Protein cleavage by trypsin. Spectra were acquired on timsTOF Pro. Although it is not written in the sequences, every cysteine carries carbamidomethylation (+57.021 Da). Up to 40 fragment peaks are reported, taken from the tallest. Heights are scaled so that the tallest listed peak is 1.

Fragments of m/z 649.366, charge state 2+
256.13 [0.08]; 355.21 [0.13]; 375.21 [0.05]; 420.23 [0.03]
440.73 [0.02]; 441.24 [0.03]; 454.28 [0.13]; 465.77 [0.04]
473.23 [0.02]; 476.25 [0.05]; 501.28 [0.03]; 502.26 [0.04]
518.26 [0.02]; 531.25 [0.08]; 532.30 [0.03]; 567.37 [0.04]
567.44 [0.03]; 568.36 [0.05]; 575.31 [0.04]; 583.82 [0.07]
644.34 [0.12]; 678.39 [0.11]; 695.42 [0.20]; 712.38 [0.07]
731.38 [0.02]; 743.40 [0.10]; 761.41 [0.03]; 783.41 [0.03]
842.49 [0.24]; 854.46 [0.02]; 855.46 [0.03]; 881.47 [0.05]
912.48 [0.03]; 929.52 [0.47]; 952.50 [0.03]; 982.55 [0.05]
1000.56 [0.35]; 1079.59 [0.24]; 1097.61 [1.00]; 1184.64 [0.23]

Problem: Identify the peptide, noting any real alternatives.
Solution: LSPASFQIVHAK [0.99]

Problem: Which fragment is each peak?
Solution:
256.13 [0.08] [int. SPA]; 355.21 [0.13] [y_3]; 375.21 [0.05] [unknown]; 420.23 [0.03] [unknown]
440.73 [0.02] [unknown]; 441.24 [0.03] [unknown]; 454.28 [0.13] [y_4]; 465.77 [0.04] [unknown]
473.23 [0.02] [unknown]; 476.25 [0.05] [int. SFQI]; 501.28 [0.03] [unknown]; 502.26 [0.04] [unknown]
518.26 [0.02] [unknown]; 531.25 [0.08] [unknown]; 532.30 [0.03] [unknown]; 567.37 [0.04] [y_5]
567.44 [0.03] [unknown]; 568.36 [0.05] [unknown]; 575.31 [0.04] [unknown]; 583.82 [0.07] [y_11-H2O++]
644.34 [0.12] [int. PASFQI]; 678.39 [0.11] [y_6-NH3]; 695.42 [0.20] [y_6]; 712.38 [0.07] [unknown]
731.38 [0.02] [b_7]; 743.40 [0.10] [unknown]; 761.41 [0.03] [unknown]; 783.41 [0.03] [unknown]
842.49 [0.24] [y_7]; 854.46 [0.02] [unknown]; 855.46 [0.03] [unknown]; 881.47 [0.05] [unknown]
912.48 [0.03] [y_8-NH3]; 929.52 [0.47] [y_8]; 952.50 [0.03] [unknown]; 982.55 [0.05] [y_9-H2O]
1000.56 [0.35] [y_9]; 1079.59 [0.24] [y_10-H2O]; 1097.61 [1.00] [y_10]; 1184.64 [0.23] [y_11]